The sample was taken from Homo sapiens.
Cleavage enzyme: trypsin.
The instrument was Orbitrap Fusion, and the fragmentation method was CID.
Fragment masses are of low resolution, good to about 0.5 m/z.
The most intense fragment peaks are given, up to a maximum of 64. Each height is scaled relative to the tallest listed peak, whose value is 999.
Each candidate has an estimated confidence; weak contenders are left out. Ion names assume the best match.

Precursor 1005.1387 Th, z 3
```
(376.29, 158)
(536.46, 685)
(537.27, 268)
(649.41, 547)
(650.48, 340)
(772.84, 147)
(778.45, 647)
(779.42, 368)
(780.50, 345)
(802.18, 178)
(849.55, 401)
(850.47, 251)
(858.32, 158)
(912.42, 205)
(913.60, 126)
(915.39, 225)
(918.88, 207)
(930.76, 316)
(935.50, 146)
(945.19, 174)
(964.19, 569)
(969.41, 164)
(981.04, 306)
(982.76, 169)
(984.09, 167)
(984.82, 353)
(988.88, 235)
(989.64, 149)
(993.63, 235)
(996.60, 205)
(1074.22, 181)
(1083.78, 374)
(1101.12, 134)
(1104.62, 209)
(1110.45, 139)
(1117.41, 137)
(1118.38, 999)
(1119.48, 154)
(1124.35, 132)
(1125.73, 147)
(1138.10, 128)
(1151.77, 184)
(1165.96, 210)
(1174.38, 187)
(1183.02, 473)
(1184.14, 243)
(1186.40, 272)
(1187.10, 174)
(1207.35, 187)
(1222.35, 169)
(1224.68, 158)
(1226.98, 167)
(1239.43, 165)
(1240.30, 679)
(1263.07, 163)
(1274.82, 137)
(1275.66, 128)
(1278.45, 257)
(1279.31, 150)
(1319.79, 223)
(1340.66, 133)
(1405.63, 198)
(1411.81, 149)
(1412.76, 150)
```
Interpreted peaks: 376.29 is y1 | 536.46 is y2 | 649.41 is y3 | 778.45 is y4 | 849.55 is y5 | 996.60 is y6 | 1125.73 is y7 | 1186.40 is y18^2+ | 1278.45 is y20^2+ | 1110.45 is b11 | 945.19 is b18^2+ | 1118.38 is b21^2+ | 1183.02 is b22^2+ | 1319.79 is b24^2+ | 1074.22 is b20-H2O^2+ | 537.27 is y2 M+1 | 779.42 is y4 M+1
Assignment: TSAAQAIHP[Oxidation]GC[Carbamidomethyl]GFLSENMEFAELC[Carbamidomethyl]K[TMT6plex]
Match probability: 55%
Also possible: TSAAQAIHPGC[Carbamidomethyl]GFLSENM[Oxidation]EFAELC[Carbamidomethyl]K[TMT6plex] (45%)
Protein: Methylcrotonoyl-CoA carboxylase subunit alpha, mitochondrial (MCCC1, Q96RQ3)
Position in protein: 119-143
Taxon: Homo sapiens
Observed mass: 3012.394 Da